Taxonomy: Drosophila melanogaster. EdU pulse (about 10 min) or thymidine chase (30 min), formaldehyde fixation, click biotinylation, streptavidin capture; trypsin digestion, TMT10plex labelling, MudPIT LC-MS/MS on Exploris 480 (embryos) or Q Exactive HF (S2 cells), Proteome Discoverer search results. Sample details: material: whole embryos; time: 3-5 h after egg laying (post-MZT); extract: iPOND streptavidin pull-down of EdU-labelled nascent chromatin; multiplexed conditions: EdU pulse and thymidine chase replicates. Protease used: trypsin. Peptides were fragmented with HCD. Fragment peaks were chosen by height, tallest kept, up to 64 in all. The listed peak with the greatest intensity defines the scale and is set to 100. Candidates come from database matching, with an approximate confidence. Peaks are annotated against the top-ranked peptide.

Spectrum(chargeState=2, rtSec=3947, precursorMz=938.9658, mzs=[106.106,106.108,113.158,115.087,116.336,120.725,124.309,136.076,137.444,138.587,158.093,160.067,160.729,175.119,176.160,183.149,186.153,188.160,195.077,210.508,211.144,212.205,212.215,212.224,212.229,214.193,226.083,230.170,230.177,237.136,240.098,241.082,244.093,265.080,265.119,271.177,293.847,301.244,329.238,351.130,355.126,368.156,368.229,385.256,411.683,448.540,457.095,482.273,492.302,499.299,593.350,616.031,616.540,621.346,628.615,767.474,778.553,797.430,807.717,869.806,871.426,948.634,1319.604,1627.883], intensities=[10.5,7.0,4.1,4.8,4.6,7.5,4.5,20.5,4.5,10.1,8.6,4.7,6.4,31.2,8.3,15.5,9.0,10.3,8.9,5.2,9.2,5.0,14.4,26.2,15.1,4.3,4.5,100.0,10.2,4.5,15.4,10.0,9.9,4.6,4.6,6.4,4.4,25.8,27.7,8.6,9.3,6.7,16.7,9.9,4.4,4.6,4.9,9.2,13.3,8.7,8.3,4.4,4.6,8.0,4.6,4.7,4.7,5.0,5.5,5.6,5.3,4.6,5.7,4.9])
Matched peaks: 175.12 y1, 385.26 y3, 499.30 y4, 871.43 y7, 329.24 b1, 492.30 b2, 621.35 b3, 158.09 y1-NH3, 271.18 y2-NH3, 368.23 y3-NH3, 482.27 y4-NH3, 301.24 a1, 593.35 a3, 136.08 imm(Y), 230.17 tag ion
Top candidate: (+229.16)-VYEQQENEENPLR
Confidence: secure, 99%
Modified residues: a TMT 6/10/11-plex tag on the N-terminus; Molecular formula: C77[13C]4H126N21[15N]O29; Precursor error: +0.3 ppm; Explained intensity: 45%; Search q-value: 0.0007; Stretches of unproven order: Q4-E6, N7-E9, P11-L12